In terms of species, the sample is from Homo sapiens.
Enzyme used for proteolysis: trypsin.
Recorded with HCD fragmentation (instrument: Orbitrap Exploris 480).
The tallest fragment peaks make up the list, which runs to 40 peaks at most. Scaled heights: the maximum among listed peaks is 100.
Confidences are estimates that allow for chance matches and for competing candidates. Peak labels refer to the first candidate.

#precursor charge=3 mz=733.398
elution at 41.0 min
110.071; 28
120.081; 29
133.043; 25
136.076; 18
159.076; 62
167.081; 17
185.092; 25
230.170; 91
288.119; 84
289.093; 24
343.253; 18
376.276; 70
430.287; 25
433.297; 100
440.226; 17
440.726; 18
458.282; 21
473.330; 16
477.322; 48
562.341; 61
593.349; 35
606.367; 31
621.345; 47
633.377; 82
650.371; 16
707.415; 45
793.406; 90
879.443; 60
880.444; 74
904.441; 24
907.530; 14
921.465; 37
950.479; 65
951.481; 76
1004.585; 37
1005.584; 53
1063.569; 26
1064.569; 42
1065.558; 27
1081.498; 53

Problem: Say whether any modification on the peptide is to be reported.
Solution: Yes (a TMT 6/10/11-plex tag on the N-terminus and a TMT 6/10/11-plex tag on K16).

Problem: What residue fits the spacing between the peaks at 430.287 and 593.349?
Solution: It works out to 163.062, which fits tyrosine (Y) (residue mass 163.063).

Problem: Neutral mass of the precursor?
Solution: It is 2197.172 Da, since (m/z − 1.00728) × 3 gives that value.

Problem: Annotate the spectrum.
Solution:
376.276,y1
477.322,y2
606.367,y3
707.415,y4
907.530,y6
1004.585,y7
343.253,b1
430.287,b2
593.349,b3
650.371,b4
879.443,b6
950.479,b7
1063.569,b8
136.076,Imm-Y
230.170,tag ion
951.481,b7 isotope

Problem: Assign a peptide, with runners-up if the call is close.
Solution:
1. (tmt)-ISYGNDALMPSLTETK(tmt) 99%

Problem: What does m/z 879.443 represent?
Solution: The peak at m/z 879.443 comes from b6, that is, the first 6 residues (ISYGND), charge 1+.